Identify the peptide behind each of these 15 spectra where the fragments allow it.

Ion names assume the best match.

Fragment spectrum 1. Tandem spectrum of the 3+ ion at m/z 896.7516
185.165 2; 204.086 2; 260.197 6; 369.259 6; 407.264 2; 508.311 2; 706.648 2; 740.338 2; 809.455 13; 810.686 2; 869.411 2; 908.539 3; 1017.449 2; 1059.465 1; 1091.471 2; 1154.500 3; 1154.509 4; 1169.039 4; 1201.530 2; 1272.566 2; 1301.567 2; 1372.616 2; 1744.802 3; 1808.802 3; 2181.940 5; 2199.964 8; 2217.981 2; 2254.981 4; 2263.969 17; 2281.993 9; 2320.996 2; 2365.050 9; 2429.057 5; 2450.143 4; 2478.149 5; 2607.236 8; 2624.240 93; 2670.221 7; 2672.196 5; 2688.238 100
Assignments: 185.165 (a2+), 260.197 (y2+), 369.259 (b3+), 407.264 (y3+), 508.311 (y4+), 809.455 (b7+), 1017.449 (y8+), 1154.509 (y9+), 1301.567 (y10+), 1372.616 (y11+), 2217.981 (b19-CH4SO+), 2263.969 (b19-H2O+), 2281.993 (b19+), 2365.050 (b20-CH4SO+), 2429.057 (b20+), 2478.149 (b21-CH4SO+), 2688.238 (p+)
Suggested sequence: LVRPEVDVM(ox)C(cam)TAFHDNEETFLK, carrying a sodium ion in place of a proton (+21.982 Da) at an undetermined site
How sure: low, 40%

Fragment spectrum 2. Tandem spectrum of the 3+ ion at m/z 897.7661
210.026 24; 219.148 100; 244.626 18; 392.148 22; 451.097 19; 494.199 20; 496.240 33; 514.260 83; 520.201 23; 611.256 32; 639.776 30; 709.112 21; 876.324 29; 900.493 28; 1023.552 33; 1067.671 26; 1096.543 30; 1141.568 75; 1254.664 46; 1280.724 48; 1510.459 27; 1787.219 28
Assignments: 520.201 (b8++), 611.256 (b10-H2O++), 876.324 (b7+), 1141.568 (y9+), 1254.664 (y10+)
Suggested sequence: RM(ox)PC(cam)AEDYLSVVLN(deam)QLC(cam)VLHEK
How sure: very low, 35%
Not ruled out: RM(ox)PC(cam)AEDYLSVVLNQ(deam)LC(cam)VLHEK [very low, 10%]
Too few site-determining ions to place the modification firmly.

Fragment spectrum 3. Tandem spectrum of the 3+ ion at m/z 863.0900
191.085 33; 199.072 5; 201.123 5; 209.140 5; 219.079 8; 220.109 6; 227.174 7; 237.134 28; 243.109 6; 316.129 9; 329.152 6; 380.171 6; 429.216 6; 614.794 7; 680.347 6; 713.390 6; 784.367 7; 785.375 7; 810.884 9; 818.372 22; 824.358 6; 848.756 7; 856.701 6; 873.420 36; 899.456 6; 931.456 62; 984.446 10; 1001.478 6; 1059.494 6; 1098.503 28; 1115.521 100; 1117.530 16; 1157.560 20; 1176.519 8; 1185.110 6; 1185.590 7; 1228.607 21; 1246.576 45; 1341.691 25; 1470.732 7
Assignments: 191.085 (a2+), 219.079 (b2+), 227.174 (LI internal), 243.109 (NQ internal), 316.129 (WE internal), 329.152 (y5-NH3++), 429.216 (IWE internal), 784.367 (y6-H2O+), 785.375 (y6-H2O+ isotope), 818.372 (b8+), 873.420 (y7+), 931.456 (b9+), 984.446 (y8-NH3+), 1001.478 (y8+), 1098.503 (y9-NH3+), 1115.521 (y9+), 1117.530 (b10+), 1228.607 (y10+), 1246.576 (b11+), 1341.691 (y11+), 1470.732 (y12+)
Suggested sequence: SMGGKEDLIWELLNQAQEH(cam)FGK
How sure: very low, 25%
Not ruled out: SMGGKEDLIWELLNQAQE(cam)HFGK [very low, 10%]
Too few site-determining ions to place the modification firmly.

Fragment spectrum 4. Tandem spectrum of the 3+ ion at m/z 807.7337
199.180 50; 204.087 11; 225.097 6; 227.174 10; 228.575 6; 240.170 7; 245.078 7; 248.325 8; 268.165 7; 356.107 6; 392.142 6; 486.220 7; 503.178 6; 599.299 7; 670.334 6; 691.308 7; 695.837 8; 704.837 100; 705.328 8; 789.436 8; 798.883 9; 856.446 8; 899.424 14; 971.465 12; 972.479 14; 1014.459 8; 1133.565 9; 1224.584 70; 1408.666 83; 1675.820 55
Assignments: 199.180 (a2+), 227.174 (b2+), 245.078 (DE internal), 268.165 (PGI internal), 486.220 (LQDE internal), 599.299 (b5+), 695.837 (y12-H2O++), 704.837 (y12++), 899.424 (y7+), 1014.459 (y8+), 1224.584 (y10+), 1408.666 (y12+), 1675.820 (y15+)
Suggested sequence: LLQDEFPGIPSPLDAAVEC(cam)H(cam)R
How sure: very low, 30%
Not ruled out: LLQDEFPGIPSPLDAAVE(cam)C(cam)HR [very low, 10%]
Too few site-determining ions to place the modification firmly.

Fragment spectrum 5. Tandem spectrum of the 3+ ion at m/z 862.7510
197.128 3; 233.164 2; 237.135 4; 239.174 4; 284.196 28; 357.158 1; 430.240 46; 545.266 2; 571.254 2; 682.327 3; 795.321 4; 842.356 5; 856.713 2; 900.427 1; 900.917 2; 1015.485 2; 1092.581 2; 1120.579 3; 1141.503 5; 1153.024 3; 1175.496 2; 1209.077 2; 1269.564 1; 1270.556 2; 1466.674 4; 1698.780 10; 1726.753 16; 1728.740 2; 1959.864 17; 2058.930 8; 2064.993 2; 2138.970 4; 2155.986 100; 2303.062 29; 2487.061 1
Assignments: none made
Suggested sequence: no peptide assigned

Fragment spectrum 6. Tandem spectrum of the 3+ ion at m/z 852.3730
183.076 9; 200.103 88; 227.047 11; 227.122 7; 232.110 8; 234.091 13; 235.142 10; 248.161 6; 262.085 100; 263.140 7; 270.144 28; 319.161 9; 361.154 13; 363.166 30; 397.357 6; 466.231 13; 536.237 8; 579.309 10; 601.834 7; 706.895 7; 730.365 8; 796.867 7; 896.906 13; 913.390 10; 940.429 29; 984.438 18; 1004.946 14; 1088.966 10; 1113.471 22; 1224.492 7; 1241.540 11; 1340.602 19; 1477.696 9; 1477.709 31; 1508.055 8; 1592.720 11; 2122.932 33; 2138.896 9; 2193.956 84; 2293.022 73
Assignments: 234.091 (a2+), 262.085 (b2+), 319.161 (y3+), 361.154 (b3+), 466.231 (y4+), 579.309 (y5+), 796.867 (y13++), 896.906 (y15++), 940.429 (y16++), 1004.946 (y17++), 1088.966 (y19-H2O++), 1592.720 (y13+)
Suggested sequence: TC(cam)VADESAENC(cam)DK(cm)SLHTLFGDK
How sure: very low, 35%

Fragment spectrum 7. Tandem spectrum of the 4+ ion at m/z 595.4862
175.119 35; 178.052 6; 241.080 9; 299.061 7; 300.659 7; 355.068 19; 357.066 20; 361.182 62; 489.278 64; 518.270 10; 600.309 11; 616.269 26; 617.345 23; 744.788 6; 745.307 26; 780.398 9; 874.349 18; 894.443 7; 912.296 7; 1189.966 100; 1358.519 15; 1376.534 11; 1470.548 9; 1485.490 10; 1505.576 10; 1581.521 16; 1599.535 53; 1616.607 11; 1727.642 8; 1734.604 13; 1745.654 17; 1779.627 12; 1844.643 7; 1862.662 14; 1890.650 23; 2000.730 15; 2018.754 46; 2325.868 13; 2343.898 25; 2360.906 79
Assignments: 175.119 (y1+), 300.659 (y5-NH3++), 361.182 (y3+), 489.278 (y4+), 600.309 (y5-NH3+), 616.269 (b5+), 744.788 (y12-NH3++), 745.307 (b6+), 780.398 (y6+), 874.349 (b7+), 894.443 (y7+), 1189.966 (p++), 1358.519 (y11-H2O+), 1376.534 (y11+), 1485.490 (b12+), 1505.576 (y12+), 1581.521 (b13-H2O+), 1599.535 (b13+), 1616.607 (y13-H2O+), 1745.654 (y14-H2O+), 1862.662 (a15+), 1890.650 (b15+), 2000.730 (b16-H2O+), 2018.754 (b16+)
Suggested sequence: SQREDEEEEEGENYQKGER with a calcium ion in place of two protons (+37.947 Da) (unlocalised)
How sure: high, 90%

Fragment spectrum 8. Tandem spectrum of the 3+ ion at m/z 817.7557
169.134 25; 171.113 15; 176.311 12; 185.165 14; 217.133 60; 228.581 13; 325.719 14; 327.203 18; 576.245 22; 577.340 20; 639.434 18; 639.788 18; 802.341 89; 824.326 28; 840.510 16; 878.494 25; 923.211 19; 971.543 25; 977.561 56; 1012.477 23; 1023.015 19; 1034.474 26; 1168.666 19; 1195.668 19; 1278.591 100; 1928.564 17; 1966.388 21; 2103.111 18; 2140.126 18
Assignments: 171.113 (b2+), 576.245 (y5+), 577.340 (b6+), 639.788 (y11++), 824.326 (y7+), 878.494 (b9+), 977.561 (b10+), 1023.015 (y19++), 1034.474 (y9+), 1278.591 (y11+)
Suggested sequence: AVVHGILMGVPVPFPIPEPDGC(cam)K + a sodium ion in place of a proton (+21.982 Da) (site open)
How sure: low, 40%

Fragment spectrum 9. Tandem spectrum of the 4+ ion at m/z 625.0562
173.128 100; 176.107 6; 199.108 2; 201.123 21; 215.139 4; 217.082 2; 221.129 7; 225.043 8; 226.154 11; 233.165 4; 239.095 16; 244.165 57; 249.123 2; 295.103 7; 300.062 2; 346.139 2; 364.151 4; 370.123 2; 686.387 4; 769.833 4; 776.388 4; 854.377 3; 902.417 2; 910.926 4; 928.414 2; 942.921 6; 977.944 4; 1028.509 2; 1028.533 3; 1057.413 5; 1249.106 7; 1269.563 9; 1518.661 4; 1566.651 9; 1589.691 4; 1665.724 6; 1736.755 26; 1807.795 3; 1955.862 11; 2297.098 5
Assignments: 173.128 (a2+), 201.123 (b2+), 217.082 (TD internal), 221.129 (FT-CO internal), 226.154 (y2-H2O+), 244.165 (y2+), 249.123 (FT internal), 346.139 (FTD-H2O internal), 364.151 (FTD internal), 902.417 (y16-NH3++), 910.926 (y16++), 1028.533 (y9+), 1249.106 (p++), 1589.691 (b14-NH3+), 2297.098 (y20+)
Suggested sequence: SLFTDLEAENDVLHC(cam)VAFAVPK, carrying a sodium ion in place of a proton (+21.982 Da) at an undetermined site
How sure: low, 40%

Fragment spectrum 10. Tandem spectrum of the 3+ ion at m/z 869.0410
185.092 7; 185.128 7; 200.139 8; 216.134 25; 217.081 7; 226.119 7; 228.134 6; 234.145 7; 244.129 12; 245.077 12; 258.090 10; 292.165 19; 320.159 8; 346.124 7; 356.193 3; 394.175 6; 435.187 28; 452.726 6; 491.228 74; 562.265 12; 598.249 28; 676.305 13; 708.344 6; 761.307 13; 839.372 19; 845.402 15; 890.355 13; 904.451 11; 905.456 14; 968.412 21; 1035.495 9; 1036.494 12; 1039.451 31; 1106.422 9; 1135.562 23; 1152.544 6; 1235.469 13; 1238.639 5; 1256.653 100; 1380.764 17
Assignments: 185.128 (AI internal), 216.134 (y2-H2O+), 217.081 (TD internal), 234.145 (y2+), 245.077 (DE internal), 258.090 (PC(cam) internal), 292.165 (a2+), 320.159 (b2+), 346.124 (ETD internal), 394.175 (y3+), 435.187 (b3+), 491.228 (y4+), 562.265 (y5+), 598.249 (b4+), 676.305 (y6+), 761.307 (b5+), 839.372 (y7+), 890.355 (b6+), 968.412 (y8+), 1039.451 (y9+), 1106.422 (b8+), 1235.469 (b9+)
Suggested sequence: (cam)-VYDYYETDEFAIAEYNAPC(cam)SK
How sure: moderate, 75%

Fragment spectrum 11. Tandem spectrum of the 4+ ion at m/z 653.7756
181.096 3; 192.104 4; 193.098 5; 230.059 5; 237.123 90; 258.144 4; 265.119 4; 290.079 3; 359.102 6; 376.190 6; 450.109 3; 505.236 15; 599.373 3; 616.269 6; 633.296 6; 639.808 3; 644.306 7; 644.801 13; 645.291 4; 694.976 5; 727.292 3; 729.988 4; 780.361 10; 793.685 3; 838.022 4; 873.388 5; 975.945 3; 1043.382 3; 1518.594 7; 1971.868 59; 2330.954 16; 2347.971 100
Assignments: 237.123 (a2+), 258.144 (EK internal), 265.119 (b2+), 376.190 (y3+), 505.236 (y4+), 616.269 (y5-NH3+), 633.296 (y5+), 729.988 (y18+++), 780.361 (y6+), 873.388 (y14++), 1518.594 (y12+), 1971.868 (y16+), 2330.954 (y19-NH3+), 2347.971 (y19+)
Suggested sequence: TYC(cam)SEPEKVDKDNEDFQESNR plus a sodium ion in place of a proton (+21.982 Da), site not determined
How sure: low, 40%

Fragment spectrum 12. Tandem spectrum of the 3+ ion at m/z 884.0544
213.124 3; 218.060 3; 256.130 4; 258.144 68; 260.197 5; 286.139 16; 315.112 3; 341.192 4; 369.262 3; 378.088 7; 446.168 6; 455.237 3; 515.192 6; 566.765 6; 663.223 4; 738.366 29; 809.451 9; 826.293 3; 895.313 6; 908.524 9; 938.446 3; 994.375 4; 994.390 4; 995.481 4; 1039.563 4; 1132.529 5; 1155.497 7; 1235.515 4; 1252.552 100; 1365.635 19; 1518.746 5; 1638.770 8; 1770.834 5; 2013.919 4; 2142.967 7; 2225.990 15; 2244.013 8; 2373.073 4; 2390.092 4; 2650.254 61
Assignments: 218.060 (C(cam)G internal), 258.144 (a2+), 286.139 (b2+), 315.112 (PGC(cam) internal), 341.192 (y3+), 378.088 (C(cam)GC(cam) internal), 446.168 (b3+), 455.237 (y4+), 515.192 (PGC(cam)AE internal), 663.223 (b5+), 738.366 (y6+), 895.313 (b7-H2O+), 938.446 (y8+), 994.375 (b8-H2O+), 1155.497 (y10+), 1235.515 (y11-NH3+), 1252.552 (y11+), 1365.635 (y12+), 1638.770 (y15+)
Suggested sequence: (cam)-DLC(cam)GC(cam)YSVSSVLPGC(cam)AEPWNHGK
How sure: low, 60%
Not ruled out: D(cam)LC(cam)GC(cam)YSVSSVLPGC(cam)AEPWNHGK [very low, 15%]
Too few site-determining ions to place the modification firmly.

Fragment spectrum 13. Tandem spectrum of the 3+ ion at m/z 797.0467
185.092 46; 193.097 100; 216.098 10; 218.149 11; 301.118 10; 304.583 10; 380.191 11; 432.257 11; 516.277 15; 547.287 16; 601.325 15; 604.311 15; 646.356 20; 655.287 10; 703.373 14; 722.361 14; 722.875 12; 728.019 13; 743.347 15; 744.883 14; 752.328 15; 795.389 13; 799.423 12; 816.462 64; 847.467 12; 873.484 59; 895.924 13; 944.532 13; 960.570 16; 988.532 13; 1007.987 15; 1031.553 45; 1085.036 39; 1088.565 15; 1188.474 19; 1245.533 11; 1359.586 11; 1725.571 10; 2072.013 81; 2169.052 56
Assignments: none made
Suggested sequence: not identified

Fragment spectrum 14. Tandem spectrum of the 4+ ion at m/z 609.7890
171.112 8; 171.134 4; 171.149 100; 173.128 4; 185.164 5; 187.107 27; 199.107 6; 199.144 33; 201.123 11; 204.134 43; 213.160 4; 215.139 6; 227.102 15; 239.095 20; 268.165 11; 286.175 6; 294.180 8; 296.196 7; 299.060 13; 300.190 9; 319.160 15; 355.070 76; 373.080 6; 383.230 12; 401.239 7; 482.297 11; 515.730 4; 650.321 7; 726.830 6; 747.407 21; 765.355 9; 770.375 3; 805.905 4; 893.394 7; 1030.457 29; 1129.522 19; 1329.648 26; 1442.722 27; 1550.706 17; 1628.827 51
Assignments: 171.112 (a2+), 199.107 (b2+), 294.180 (y2+), 747.407 (y6+), 1550.706 (y13+)
Suggested sequence: TPEVTC(cam)VVVDVSHEDPEVQFK, carrying a sodium ion in place of a proton (+21.982 Da) at an undetermined site
How sure: very low, 25%

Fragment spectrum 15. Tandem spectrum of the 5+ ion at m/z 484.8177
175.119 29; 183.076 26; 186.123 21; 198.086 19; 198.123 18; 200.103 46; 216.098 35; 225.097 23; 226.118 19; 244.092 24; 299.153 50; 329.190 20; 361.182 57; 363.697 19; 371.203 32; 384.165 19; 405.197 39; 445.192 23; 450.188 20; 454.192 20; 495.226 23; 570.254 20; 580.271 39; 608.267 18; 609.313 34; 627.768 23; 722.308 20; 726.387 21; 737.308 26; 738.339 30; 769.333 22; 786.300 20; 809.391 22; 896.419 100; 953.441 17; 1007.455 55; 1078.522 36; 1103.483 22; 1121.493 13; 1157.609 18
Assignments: 198.086 (SQ-H2O internal), 216.098 (SQ internal), 225.097 (HS internal), 226.118 (b2-NH3+), 244.092 (DQ internal), 371.203 (y3+), 405.197 (y7++), 454.192 (b8-H2O++), 570.254 (y10++), 580.271 (a5+), 608.267 (b5+), 609.313 (y5+), 627.768 (y11++), 737.308 (b6+), 738.339 (y6+), 769.333 (y20+++), 809.391 (y7+), 896.419 (y8+), 1007.455 (y9-NH3+), 1121.493 (y10-H2O+)
Suggested sequence: (cam)-GKDSYETSQLDDQSAETHSHK
How sure: very low, 15%
Not ruled out: GKD(cam)SYETSQLDDQSAETHSHK [very low, 10%]; GK(cam)DSYETSQLDDQSAETHSHK [very low, 10%]
Too few site-determining ions to place the modification firmly.

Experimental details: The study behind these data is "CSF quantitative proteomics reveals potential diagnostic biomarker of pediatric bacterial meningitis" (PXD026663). Sample organism: Homo sapiens. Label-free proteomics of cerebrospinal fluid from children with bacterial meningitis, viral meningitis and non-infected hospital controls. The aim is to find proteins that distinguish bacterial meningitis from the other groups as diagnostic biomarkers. Proteolytic enzyme: trypsin. The spectra were recorded on Q Exactive. The peak lists were processed by MaxQuant, which moves fragments of known charge to their 1+ m/z.